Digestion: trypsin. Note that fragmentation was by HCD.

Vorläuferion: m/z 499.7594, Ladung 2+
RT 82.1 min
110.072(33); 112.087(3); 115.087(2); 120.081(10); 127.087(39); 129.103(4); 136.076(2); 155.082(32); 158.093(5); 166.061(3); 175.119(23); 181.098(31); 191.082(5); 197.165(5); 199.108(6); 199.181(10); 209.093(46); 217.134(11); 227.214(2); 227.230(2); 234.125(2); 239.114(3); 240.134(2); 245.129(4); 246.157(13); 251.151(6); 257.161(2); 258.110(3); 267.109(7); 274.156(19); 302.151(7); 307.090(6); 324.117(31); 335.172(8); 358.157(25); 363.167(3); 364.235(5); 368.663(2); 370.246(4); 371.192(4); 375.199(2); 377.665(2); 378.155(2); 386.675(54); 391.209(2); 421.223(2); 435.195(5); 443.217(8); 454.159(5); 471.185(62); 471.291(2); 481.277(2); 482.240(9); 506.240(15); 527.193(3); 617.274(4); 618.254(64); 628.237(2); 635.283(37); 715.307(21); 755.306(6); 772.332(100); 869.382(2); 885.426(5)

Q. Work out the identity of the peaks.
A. 110.072 -> H immonium, 112.087 -> R-NH3 immonium, 158.093 -> y1-NH3, 175.119 -> y1, 199.181 -> a2, 239.114 -> internal HE-CO, 246.157 -> y2, 251.151 -> internal LH, 267.109 -> internal HE, 364.235 -> b3, 375.199 -> y3, 377.665 -> y6-H2O++, 386.675 -> y6++, 443.217 -> y7++, 506.240 -> y4, 527.193 -> internal HEME, 617.274 -> y5-H2O, 618.254 -> y5-NH3, 635.283 -> y5, 885.426 -> y7

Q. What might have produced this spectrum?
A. ILHEMEAR (prob. 0.99)

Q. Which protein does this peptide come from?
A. Myosin-11a isoform X1 (myh11a, A0A8M9QFE6), residues 930 to 937.